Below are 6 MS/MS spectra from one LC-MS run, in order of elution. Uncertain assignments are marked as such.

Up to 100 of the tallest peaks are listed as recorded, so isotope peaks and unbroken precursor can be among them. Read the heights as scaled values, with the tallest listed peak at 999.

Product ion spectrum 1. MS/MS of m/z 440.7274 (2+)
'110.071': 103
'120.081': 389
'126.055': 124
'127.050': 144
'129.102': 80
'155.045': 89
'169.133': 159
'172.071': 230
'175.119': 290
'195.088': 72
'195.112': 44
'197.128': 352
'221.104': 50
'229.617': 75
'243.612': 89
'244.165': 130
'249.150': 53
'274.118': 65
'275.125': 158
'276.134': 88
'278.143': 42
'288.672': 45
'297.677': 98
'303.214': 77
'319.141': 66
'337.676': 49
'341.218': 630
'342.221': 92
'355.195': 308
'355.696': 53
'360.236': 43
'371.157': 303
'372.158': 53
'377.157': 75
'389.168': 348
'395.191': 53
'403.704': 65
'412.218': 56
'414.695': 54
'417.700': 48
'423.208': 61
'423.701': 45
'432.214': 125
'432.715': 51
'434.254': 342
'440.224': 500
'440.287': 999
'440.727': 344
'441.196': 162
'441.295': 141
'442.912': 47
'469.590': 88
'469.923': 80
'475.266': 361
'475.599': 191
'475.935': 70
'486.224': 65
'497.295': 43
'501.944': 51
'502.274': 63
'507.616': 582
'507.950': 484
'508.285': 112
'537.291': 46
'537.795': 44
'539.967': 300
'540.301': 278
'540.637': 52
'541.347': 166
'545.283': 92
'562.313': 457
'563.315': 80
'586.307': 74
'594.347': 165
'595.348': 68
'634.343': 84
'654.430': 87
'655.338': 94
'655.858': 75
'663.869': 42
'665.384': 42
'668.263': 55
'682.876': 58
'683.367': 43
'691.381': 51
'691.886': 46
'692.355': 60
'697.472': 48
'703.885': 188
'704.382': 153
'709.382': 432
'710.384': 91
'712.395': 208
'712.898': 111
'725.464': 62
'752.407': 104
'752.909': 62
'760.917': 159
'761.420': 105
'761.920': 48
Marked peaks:
m/z 175.119: y1 +R
m/z 303.214: y2 +K
m/z 434.254: y3 +M
m/z 562.313: y4 +Q
m/z 709.382: y5 +F
m/z 355.195: y5 2+
m/z 412.218: y6 2+ +N
m/z 172.071: b2 +GN
m/z 319.141: b3 +F
m/z 545.283: y4-NH3
m/z 692.355: y5-NH3
m/z 403.704: y6-NH3 2+
m/z 155.045: b2-NH3
m/z 432.214: precursor-NH3 2+
m/z 440.727: precursor 2+
m/z 120.081: imm. F
m/z 355.696: y5 2+ iso1
m/z 432.715: precursor-NH3 2+ iso1
m/z 563.315: y4 iso1
m/z 710.384: y5 iso1
Potential peptides:
1) GNFQMKR: 99%
Calculated monoisotopic mass: 879.4385 Da
Intensity explained: 25%
Backbone bonds with an ion: 6 of 6
Measured neutral mass: 879.440 Da
Probable co-eluting peptide: RTVIALAPHGKR (3+), giving y3 360.236, y4 497.295, b5 541.347, y5 594.347, b6 654.430, y6 665.384, b7 725.464

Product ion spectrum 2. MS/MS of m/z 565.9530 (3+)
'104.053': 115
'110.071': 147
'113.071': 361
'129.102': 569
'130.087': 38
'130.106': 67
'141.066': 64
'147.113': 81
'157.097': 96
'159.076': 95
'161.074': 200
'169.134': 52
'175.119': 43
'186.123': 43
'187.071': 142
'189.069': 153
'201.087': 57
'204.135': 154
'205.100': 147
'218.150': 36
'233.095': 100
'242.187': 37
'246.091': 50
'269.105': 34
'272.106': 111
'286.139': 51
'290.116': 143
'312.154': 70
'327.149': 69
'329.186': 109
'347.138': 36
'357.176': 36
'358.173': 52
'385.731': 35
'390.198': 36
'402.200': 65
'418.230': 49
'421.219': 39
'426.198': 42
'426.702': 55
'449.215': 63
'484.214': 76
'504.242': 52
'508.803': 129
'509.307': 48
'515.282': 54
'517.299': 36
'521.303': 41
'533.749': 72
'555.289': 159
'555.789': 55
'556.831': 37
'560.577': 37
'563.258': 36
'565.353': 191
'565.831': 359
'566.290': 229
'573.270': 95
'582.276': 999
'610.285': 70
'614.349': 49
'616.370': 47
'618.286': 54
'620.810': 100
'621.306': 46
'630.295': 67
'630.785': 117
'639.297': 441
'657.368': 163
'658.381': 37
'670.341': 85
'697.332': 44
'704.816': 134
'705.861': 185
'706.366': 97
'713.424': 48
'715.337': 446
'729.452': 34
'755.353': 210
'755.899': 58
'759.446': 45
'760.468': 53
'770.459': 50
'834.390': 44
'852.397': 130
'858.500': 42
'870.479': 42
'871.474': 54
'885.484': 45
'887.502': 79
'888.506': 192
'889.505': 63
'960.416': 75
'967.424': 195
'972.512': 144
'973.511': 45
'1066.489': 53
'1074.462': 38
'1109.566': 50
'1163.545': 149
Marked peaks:
m/z 175.119: y1 +R
m/z 657.368: y5
m/z 329.186: y5 2+
m/z 770.459: y6 +I
m/z 385.731: y6 2+
m/z 885.484: y7 +D
m/z 972.512: y8 +S
m/z 1109.566: y9 +H
m/z 555.289: y9 2+
m/z 620.810: y10 2+ +M
m/z 670.341: y11 2+ +V
m/z 705.861: y12 2+ +A
m/z 187.071: b2 +GE
m/z 286.139: b3 +V
m/z 357.176: b4 +A
m/z 159.076: a2
m/z 104.053: imm. M
m/z 110.071: imm. H
m/z 555.789: y9 2+ iso1
m/z 621.306: y10 2+ iso1
m/z 706.366: y12 2+ iso1
m/z 973.511: y8 iso1
Potential peptides:
1) GEVAVMHSDIPQKER: 99%
Calculated monoisotopic mass: 1694.8410 Da
Intensity explained: 19%
Backbone bonds with an ion: 10 of 14
Measured neutral mass: 1694.837 Da
Probable co-eluting peptide: GMTMNPVDHPNGGGEGK (3+), giving y1 147.113, b2 189.069, y2 204.135, b3 290.116, y4 390.198, y6 504.242, y7 618.286, y8 715.337, y9 852.397, y10 967.424, y11 1066.489, y12 1163.545

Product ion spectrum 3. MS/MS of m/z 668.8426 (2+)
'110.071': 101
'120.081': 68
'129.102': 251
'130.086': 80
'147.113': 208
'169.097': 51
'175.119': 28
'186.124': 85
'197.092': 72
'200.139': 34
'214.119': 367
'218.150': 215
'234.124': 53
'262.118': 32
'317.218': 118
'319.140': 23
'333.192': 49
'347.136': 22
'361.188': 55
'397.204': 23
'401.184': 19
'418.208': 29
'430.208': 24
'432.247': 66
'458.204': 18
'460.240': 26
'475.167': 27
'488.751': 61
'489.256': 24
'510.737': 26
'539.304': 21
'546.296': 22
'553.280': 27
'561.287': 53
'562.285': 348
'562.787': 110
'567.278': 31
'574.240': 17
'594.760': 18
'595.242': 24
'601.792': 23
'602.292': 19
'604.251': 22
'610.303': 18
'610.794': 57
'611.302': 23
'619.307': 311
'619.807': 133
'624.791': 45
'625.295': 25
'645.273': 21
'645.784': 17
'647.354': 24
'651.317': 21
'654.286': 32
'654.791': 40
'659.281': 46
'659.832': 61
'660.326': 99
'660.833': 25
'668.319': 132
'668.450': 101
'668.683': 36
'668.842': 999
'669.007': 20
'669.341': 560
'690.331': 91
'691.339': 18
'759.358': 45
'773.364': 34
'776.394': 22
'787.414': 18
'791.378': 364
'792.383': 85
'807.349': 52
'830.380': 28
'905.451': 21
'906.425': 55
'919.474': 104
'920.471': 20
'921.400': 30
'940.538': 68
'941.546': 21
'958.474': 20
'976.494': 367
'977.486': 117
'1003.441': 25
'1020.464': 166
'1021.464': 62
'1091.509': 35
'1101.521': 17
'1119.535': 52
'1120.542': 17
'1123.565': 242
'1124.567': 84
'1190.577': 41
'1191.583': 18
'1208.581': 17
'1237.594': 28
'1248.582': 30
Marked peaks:
m/z 147.113: y1 +K
m/z 218.150: y2 +A
m/z 317.218: y3 +V
m/z 432.247: y4 +D
m/z 561.287: y5 +E
m/z 690.331: y6 +E
m/z 791.378: y7 +T
m/z 919.474: y8 +K
m/z 460.240: y8 2+
m/z 976.494: y9 +G
m/z 488.751: y9 2+
m/z 1123.565: y10 +F
m/z 562.285: y10 2+
m/z 619.307: y11 2+ +N
m/z 214.119: b2 +VN
m/z 361.188: b3 +F
m/z 418.208: b4 +G
m/z 647.354: b6 +KT
m/z 776.394: b7 +E
m/z 1020.464: b9 +ED
m/z 510.737: b9 2+
m/z 1119.535: b10 +V
m/z 1190.577: b11 +A
m/z 129.102: y1-H2O
m/z 130.086: y1-NH3
m/z 200.139: y2-H2O
m/z 773.364: y7-H2O
m/z 553.280: y10-H2O 2+
m/z 610.303: y11-H2O 2+
m/z 610.794: y11-NH3 2+
m/z 197.092: b2-NH3
m/z 401.184: b4-NH3
m/z 1003.441: b9-NH3
m/z 1101.521: b10-H2O
m/z 186.124: a2
m/z 333.192: a3
m/z 659.832: precursor-H2O 2+
m/z 660.326: precursor-NH3 2+
m/z 668.842: precursor 2+
m/z 234.124: int NF-CO
m/z 262.118: int NF
m/z 319.140: int NFG
m/z 475.167: int TEED
m/z 120.081: imm. F
m/z 489.256: y9 2+ iso1
m/z 562.787: y10 2+ iso1
m/z 619.807: y11 2+ iso1
m/z 660.833: precursor-NH3 2+ iso1
m/z 669.341: precursor 2+ iso1
m/z 691.339: y6 iso1
m/z 792.383: y7 iso1
m/z 920.471: y8 iso1
m/z 1021.464: b9 iso1
m/z 1120.542: b10 iso1
m/z 1124.567: y10 iso1
m/z 1191.583: b11 iso1
Potential peptides:
1) VNFGKTEEDVAK: 99%
Calculated monoisotopic mass: 1335.6670 Da
Intensity explained: 81%
Backbone bonds with an ion: 11 of 11
Measured neutral mass: 1335.671 Da

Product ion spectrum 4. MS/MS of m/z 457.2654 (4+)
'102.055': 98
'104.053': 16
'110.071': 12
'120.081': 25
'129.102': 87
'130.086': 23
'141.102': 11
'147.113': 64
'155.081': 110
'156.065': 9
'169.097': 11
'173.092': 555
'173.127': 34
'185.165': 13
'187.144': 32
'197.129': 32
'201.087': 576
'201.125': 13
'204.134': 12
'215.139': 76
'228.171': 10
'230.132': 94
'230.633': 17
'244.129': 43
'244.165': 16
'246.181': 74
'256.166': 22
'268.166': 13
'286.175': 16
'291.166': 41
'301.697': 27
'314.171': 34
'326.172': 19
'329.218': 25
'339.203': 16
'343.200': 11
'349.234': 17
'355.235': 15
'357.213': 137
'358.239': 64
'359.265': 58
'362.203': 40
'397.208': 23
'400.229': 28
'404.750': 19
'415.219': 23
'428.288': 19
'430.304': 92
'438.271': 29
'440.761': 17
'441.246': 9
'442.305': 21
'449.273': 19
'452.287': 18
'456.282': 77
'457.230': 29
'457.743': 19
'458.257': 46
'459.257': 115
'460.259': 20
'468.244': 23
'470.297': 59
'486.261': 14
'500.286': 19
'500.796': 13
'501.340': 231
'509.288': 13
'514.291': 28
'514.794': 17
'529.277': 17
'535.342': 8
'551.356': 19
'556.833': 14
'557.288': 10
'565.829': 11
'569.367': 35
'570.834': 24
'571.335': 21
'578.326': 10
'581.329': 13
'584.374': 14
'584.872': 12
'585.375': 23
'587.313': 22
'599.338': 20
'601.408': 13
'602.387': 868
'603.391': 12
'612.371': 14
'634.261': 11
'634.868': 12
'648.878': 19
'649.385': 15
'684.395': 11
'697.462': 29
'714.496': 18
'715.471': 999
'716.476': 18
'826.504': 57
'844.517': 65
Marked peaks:
m/z 147.113: y1 +K
m/z 204.134: y2 +G
m/z 291.166: y3 +S
m/z 362.203: y4 +A
m/z 459.257: y5 +P
m/z 230.132: y5 2+
m/z 587.313: y7 +GA
m/z 514.291: b8 2+
m/z 343.200: b8 3+
m/z 570.834: b9 2+ +L
m/z 648.878: b11 2+ +VG
m/z 684.395: b12 2+ +A
m/z 129.102: y1-H2O
m/z 130.086: y1-NH3
m/z 173.092: y4-NH3 2+
m/z 441.246: y5-H2O
m/z 102.055: imm. E
m/z 104.053: imm. M
m/z 110.071: imm. H
m/z 120.081: imm. F
m/z 230.633: y5 2+ iso1
m/z 460.259: y5 iso1
m/z 514.794: b8 2+ iso1
m/z 571.335: b9 2+ iso1
m/z 649.385: b11 2+ iso1
Potential peptides:
1) MKELKHFILVGAPASGK: 99%
Calculated monoisotopic mass: 1825.0284 Da
Intensity explained: 23%
Backbone bonds with an ion: 9 of 16
Measured neutral mass: 1825.032 Da

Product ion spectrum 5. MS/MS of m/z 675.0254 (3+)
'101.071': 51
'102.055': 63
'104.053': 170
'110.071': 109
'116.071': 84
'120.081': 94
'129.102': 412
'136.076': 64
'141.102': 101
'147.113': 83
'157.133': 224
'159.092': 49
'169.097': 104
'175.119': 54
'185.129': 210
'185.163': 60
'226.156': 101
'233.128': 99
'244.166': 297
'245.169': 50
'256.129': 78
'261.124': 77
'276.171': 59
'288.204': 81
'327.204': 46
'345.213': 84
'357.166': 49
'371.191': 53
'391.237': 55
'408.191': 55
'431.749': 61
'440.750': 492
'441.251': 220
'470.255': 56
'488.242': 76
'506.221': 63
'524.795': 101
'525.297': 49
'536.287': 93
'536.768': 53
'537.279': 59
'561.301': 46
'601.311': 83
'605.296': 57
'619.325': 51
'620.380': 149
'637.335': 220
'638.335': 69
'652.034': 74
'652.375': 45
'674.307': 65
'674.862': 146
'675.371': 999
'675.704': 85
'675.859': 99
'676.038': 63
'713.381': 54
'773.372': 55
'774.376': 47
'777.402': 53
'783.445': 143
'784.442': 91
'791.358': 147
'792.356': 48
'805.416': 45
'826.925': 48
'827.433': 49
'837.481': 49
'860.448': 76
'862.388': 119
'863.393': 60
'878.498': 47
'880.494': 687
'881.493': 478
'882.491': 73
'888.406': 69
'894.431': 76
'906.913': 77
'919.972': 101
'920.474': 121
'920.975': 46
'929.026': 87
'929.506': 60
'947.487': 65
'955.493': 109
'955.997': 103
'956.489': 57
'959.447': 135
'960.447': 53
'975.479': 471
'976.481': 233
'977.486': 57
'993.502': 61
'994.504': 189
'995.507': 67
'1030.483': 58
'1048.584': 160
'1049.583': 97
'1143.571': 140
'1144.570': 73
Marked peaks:
m/z 147.113: y1 +K
m/z 244.166: y2 +P
m/z 345.213: y3 +T
m/z 620.380: y5 +FK
m/z 783.445: y6 +Y
m/z 880.494: y7 +P
m/z 440.750: y7 2+
m/z 1048.584: y9 +PA
m/z 524.795: y9 2+
m/z 777.402: y13 2+
m/z 826.925: y14 2+ +V
m/z 919.972: y16 2+ +GE
m/z 955.493: y17 2+ +A
m/z 185.129: b2 +IA
m/z 371.191: b4 +GE
m/z 470.255: b5 +V
m/z 713.381: b7 +KD
m/z 860.448: b8 +F
m/z 975.479: b9 +D
m/z 488.242: b9 2+
m/z 536.768: b10 2+ +P
m/z 1143.571: b11 +A
m/z 129.102: y1-H2O
m/z 226.156: y2-H2O
m/z 327.204: y3-H2O
m/z 431.749: y7-H2O 2+
m/z 157.133: a2
m/z 947.487: a9
m/z 141.102: int PA-CO
m/z 169.097: int PA
m/z 233.128: int PY-CO
m/z 261.124: int PY
m/z 276.171: int FK
m/z 408.191: int PYF
m/z 506.221: int KDFD
m/z 536.287: int PYFK
m/z 637.335: int PYFKT
m/z 102.055: imm. E
m/z 120.081: imm. F
m/z 136.076: imm. Y
m/z 245.169: y2 iso1
m/z 441.251: y7 2+ iso1
m/z 525.297: y9 2+ iso1
m/z 638.335: int PYFKT iso1
m/z 784.442: y6 iso1
m/z 827.433: y14 2+ iso1
m/z 881.493: y7 iso1
m/z 882.491: y7 iso2
m/z 920.474: y16 2+ iso1
m/z 920.975: y16 2+ iso2
m/z 955.997: y17 2+ iso1
m/z 976.481: b9 iso1
m/z 977.486: b9 iso2
m/z 1049.583: y9 iso1
m/z 1144.570: b11 iso1
Potential peptides:
1) IAGEVKDFDPAPYFKTPK: 99%
Calculated monoisotopic mass: 2022.0462 Da
Intensity explained: 63%
Backbone bonds with an ion: 14 of 17
Measured neutral mass: 2022.054 Da

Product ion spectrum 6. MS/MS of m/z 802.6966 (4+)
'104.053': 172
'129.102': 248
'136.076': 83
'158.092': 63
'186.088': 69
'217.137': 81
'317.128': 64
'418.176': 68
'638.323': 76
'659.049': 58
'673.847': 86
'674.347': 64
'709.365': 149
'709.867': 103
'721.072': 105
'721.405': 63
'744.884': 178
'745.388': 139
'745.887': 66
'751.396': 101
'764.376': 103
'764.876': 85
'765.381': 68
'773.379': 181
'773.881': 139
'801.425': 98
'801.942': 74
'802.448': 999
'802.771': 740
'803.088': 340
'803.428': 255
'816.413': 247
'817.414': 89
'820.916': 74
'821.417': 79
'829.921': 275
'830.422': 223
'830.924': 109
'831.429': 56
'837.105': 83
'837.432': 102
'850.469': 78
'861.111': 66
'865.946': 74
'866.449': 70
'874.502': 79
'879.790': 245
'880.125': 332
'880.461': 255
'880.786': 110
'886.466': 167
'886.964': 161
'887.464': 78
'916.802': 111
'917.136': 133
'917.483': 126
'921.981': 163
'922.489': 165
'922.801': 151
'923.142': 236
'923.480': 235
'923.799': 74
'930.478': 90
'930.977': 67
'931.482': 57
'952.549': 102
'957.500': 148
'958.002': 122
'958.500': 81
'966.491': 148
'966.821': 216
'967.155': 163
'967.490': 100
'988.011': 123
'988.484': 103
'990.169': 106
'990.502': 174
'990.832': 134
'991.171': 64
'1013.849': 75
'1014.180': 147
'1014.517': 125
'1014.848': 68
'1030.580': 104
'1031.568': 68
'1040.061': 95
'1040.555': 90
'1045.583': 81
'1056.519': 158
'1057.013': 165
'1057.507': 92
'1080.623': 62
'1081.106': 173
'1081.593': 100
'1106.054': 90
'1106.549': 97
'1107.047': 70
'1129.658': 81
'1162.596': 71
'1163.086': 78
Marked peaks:
m/z 816.413: y8
m/z 1040.061: y20 2+
m/z 1030.580: b10
m/z 1129.658: b11 +V
m/z 129.102: y1-H2O
m/z 1045.583: b20-NH3 2+
m/z 1080.623: b21-H2O 2+
m/z 1081.106: b21-NH3 2+
m/z 817.414: y8 iso1
m/z 1040.555: y20 2+ iso1
Potential peptides:
1) LGAFDKIATIVPPNSELIVQATLPDSTATPK: 60%
Measured neutral mass: 3206.757 Da

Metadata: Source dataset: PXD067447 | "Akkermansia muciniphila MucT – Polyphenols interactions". Organism(s): Akkermansia muciniphila ATCC BAA-835. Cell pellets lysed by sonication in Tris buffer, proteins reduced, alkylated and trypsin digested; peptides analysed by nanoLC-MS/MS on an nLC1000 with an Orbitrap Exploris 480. Recorded for this sample: strain: MucT (ATCC BAA-835); material: cells; medium: basal medium; treatment: vehicle control; time: 12 h. Digestion of the proteins employed trypsin. Acquisition: HCD on Orbitrap Exploris 480.